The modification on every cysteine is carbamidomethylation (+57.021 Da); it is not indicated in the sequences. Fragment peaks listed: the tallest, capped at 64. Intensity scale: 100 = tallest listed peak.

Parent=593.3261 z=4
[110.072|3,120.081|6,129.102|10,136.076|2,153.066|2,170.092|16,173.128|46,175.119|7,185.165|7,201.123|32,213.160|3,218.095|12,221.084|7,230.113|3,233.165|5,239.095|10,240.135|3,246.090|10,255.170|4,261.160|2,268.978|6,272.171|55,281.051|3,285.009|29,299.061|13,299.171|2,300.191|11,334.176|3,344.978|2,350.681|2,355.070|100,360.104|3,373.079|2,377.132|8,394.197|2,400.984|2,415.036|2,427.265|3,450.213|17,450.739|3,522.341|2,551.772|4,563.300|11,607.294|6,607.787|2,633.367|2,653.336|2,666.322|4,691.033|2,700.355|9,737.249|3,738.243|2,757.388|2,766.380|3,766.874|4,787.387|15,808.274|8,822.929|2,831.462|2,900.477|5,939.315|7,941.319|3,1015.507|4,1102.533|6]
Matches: {"SLVLGQKLSLTQSDISHIGSMR": 0.99}
PTMs: none
Elemental formula: C101H176N30O33S
Theoretical neutral mass: 2369.2737 Da
Share of listed intensity explained: 34%
Measured neutral mass: 2369.275 Da
Stretches of unproven order: S1-L2, G5-K7, S9-L10, T11-Q12, G19-M21
Ion assignments: 110.072 [immonium H]; 173.128 [a2]; 175.119 [y1]; 201.123 [b2]; 299.171 [int(LGQ)]; 300.191 [b3]; 350.681 [y6++]; 394.197 [y7++]; 427.265 [int(LGQK)]; 450.213 [y4]; 450.739 [y8++]; 551.772 [y10++]; 563.300 [y5]; 653.336 [y18+++]; 666.322 [y12++]; 691.033 [y19+++]; 700.355 [y6]; 766.380 [y14++]; 787.387 [y7]; 822.929 [y15++]; 900.477 [y8]; 1015.507 [y9]; 1102.533 [y10]

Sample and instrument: In terms of species, the sample is from Homo sapiens. Proteolysis: trypsin. Fragmentation by HCD.